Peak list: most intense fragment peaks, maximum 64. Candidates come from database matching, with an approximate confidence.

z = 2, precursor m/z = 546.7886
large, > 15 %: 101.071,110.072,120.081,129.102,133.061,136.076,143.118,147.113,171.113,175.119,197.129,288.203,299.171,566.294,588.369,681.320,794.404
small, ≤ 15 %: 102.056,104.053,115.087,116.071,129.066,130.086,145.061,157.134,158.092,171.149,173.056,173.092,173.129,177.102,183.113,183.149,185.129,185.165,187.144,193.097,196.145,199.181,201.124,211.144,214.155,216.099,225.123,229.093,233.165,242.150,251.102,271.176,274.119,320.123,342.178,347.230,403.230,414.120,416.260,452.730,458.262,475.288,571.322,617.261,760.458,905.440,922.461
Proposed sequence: GLQIDYDLR
Reliability: 0.99
Alternatives: none close
Modified residues: none; Molecular formula: C48H77N13O16; Calculated mass: 1091.5611 Da; Mass error: +1.4 ppm; Backbone bonds with an ion: 7 of 8; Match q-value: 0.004; Termini: one end was not made by the enzyme; Residues the ladder does not order: G1-L2
Peak identities: imm. Q = 101.07, imm. Y = 136.08, a2 = 143.12, y1-NH3 = 158.09, b2 = 171.11, y1 = 175.12, internal LQ-CO = 214.16, internal LQ = 242.15, a3 = 271.18, y2 = 288.20, b3 = 299.17, y3 = 403.23, y7-H2O^2 = 452.73, y4 = 566.29, y5 = 681.32, y6 = 794.40, y7-NH3 = 905.44, y7 = 922.46

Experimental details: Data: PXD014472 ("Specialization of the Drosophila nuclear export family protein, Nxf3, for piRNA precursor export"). Sample species: Drosophila melanogaster. Sample conditions: strain: w1118; material: ovary; genotype: wild type (control); time: 3-5 days old; treatment: Nxf3 immunoprecipitation; extract: anti-Nxf3 immunoprecipitate, on-bead trypsin digest. The protease here was trypsin. For these measurements the instrument was Q Exactive HF and fragmentation was done by HCD.